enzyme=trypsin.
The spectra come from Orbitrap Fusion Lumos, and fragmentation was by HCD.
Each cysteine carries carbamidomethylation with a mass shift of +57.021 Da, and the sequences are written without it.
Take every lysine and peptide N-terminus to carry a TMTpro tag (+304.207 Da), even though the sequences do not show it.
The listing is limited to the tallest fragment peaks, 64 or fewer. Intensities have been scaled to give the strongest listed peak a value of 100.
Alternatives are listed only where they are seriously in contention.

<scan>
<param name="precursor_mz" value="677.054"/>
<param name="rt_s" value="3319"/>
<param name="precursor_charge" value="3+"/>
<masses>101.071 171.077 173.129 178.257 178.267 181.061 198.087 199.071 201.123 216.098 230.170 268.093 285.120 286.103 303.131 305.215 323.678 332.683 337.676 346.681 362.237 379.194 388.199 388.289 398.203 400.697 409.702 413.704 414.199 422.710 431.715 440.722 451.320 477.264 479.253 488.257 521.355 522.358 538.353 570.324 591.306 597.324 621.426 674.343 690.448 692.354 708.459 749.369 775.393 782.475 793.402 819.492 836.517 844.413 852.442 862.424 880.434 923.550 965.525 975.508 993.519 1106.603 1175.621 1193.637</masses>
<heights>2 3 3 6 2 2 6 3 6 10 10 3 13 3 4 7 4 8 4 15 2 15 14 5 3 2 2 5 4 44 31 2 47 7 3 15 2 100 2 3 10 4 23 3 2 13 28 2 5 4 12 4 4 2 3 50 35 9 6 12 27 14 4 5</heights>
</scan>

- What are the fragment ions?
  451.320 -> y1 +K, 522.358 -> y2 +A, 621.426 -> y3 +V, 708.459 -> y4 +S, 836.517 -> y5 +Q, 923.550 -> y6 +S, 362.237 -> b1 +G, 477.264 -> b2 +N(+0.98), 591.306 -> b3 +N, 692.354 -> b4 +T, 793.402 -> b5 +T, 880.434 -> b6 +S, 993.519 -> b7 +L, 1106.603 -> b8 +L, 1193.637 -> b9 +S, 690.448 -> y4-H2O, 819.492 -> y5-NH3, 674.343 -> b4-H2O, 775.393 -> b5-H2O, 862.424 -> b6-H2O, 975.508 -> b7-H2O, 1175.621 -> b9-H2O, 852.442 -> a6, 965.525 -> a7, 173.129 -> internal SL-CO, 198.087 -> internal NT-H2O, 201.123 -> internal SL, 216.098 -> internal NT, 285.120 -> internal SQS-H2O, 303.131 -> internal SQS, 101.071 -> imm(Q), 305.215 -> cleaved tag

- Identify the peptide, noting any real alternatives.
  GN(+0.98)NTTSLLSQSVAK
Estimated confidence: 0.98

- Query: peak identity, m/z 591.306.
  m/z 591.306 corresponds to b3, i.e. the first 3 residues (GNN), charge 1+.

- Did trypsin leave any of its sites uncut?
  The peptide contains none.

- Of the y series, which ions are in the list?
  y1, y2, y3, y4, y5 and y6.